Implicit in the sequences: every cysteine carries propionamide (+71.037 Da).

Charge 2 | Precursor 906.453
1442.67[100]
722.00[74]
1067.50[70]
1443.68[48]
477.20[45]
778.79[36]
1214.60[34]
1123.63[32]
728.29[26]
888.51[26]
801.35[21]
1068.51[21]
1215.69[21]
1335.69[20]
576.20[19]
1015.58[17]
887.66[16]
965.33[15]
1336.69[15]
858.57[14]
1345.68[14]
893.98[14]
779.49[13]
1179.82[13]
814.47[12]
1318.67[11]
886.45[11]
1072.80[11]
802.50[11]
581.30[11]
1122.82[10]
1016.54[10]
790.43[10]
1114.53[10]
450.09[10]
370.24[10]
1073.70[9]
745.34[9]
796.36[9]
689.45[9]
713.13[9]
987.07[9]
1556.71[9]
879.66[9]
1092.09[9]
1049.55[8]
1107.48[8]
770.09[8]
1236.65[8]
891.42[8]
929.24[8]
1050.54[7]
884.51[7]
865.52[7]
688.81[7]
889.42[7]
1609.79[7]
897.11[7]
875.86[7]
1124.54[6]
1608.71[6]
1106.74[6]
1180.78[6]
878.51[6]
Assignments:
m/z 370.24: b(4)
m/z 450.09: b(5)-NH3
m/z 477.20: y(5)
m/z 576.20: y(6)
m/z 581.30: b(6)-NH3
m/z 689.45: y(7)
m/z 722.00: y(13)++
m/z 728.29: b(7)-NH3
m/z 745.34: b(7)
m/z 778.79: y(14)++
m/z 790.43: y(8)
m/z 814.47: y(15)++
m/z 886.45: y(9)-H2O
m/z 891.42: b(8)-NH3
m/z 1049.55: y(10)-H2O
m/z 1067.50: y(10)
m/z 1068.51: y(10) 13C
m/z 1123.63: b(10)
m/z 1124.54: b(10) 13C
m/z 1214.60: y(11)
m/z 1215.69: y(11) 13C
m/z 1236.65: b(11)
m/z 1318.67: b(12)-NH3
m/z 1335.69: b(12)
m/z 1336.69: b(12) 13C
m/z 1345.68: y(12)
m/z 1442.67: y(13)
m/z 1443.68: y(13) 13C
m/z 1556.71: y(14)
m/z 1608.71: b(15)
Putative peptide: ALANPMFYNTLVSADGK (99%)
Calculated mass: 1810.8924 Da | Measured neutral mass: 1810.891 Da | Stretches of unproven order: A1-L2, Y8-N9, S13-D15, G16-K17

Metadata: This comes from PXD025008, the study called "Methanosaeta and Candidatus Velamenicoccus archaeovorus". Differential ultracentrifugation (10 000 S and 100 S), protein extraction, SDS-PAGE with 10 slices per lane, in-gel trypsin digestion, C18 ZipTip cleanup, Easy-nLC II nano-HPLC with LTQ Orbitrap Velos MS/MS. Recorded for this sample: run type: fraction series; organism: Methanosaeta and Candidatus Velamenicoccus archaeovorus (enrichment culture); material: cells; medium: methanogenic medium with limonene as carbon source; extract: 10 000 S pellet (10kS cells); fraction: gel slice 02. Proteolysis: trypsin. MS/MS on LTQ Orbitrap Velos, fragmentation by CID. Fragment tolerance: 0.5 m/z.